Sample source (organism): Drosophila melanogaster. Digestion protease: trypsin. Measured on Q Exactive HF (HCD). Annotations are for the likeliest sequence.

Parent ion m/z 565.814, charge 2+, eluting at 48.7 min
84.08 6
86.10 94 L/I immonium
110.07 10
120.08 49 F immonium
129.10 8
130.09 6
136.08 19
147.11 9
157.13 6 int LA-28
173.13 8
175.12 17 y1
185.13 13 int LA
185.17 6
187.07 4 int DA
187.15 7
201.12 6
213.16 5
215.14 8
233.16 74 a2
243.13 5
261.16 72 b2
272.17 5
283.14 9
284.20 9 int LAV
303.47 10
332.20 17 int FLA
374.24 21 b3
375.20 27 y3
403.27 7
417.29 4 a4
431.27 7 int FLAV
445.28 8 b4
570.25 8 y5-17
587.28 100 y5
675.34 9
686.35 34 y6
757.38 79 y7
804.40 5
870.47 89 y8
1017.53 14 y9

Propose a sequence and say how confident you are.
IFLAVPDAER [99%]

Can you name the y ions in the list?
y1, y3, y5, y6, y7, y8 and y9.

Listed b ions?
b2, b3 and b4.

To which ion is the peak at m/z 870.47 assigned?
m/z 870.47 represents y8, namely the last 8 residues (LAVPDAER), charge 1+.